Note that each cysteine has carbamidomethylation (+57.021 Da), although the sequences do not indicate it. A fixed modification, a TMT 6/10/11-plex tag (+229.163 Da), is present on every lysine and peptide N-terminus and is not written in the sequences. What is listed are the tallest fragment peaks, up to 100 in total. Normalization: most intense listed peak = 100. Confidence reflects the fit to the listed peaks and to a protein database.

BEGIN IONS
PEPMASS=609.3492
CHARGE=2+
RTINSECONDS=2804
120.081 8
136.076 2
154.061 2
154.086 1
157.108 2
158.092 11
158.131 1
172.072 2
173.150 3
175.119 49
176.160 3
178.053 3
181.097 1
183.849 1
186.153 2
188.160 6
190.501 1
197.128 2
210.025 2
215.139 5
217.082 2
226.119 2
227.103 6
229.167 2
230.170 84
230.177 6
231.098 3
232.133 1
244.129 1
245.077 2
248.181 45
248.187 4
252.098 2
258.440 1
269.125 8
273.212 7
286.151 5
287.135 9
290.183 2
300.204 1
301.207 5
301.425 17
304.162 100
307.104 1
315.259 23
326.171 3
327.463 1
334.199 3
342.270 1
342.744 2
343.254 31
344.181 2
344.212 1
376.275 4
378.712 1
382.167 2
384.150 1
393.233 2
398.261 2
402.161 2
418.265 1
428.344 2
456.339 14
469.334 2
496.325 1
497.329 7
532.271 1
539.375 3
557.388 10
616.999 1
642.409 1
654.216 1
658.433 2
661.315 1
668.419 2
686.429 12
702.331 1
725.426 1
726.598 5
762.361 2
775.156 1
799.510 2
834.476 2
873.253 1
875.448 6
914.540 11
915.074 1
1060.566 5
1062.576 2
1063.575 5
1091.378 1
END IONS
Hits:
1. IITELDER (0.99)
Molecular formula: C50[13C]4H93N12[15N]O18
Mass error: -2.3 ppm
Explained intensity: 66%
Bonds covered: 7 of 7
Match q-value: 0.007
Protein's organism: Mus musculus
Observed mass: 1216.684 Da
Peptide ends: one end was not made by the enzyme
Order not fixed by the main ion series: none
Fragment matches:
y(1)-H2O: 157.11
y(1)-NH3: 158.09
y(1): 175.12
internal-IT-H2O: 197.13
internal-IT: 215.14
internal-DE-CO: 217.08
cleaved tag: 230.17
internal-TE: 231.10
internal-DE: 245.08
y(2)-H2O: 286.15
y(2)-NH3: 287.14
y(2): 304.16
a(1): 315.26
internal-ITE-H2O: 326.17
b(1): 343.25
internal-ITE: 344.18
y(3)-NH3: 402.16
a(2): 428.34
b(2): 456.34
y(4): 532.27
b(3)-H2O: 539.38
b(3): 557.39
a(4): 658.43
y(5): 661.32
b(4)-H2O: 668.42
b(4): 686.43
y(6): 762.36
b(5): 799.51
y(7): 875.45
b(6): 914.54

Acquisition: Sample species: Mus musculus. Conditions of this sample: run type: fraction series; material: hippocampus; time: 12 months of age; extract: RIPA-insoluble fraction (8 M urea, 2% SDS); tmt mix: wild type and N40K transgenic; fraction: 36. For digestion, trypsin was used. Tandem mass spectra were obtained on Q Exactive HF by means of HCD fragmentation.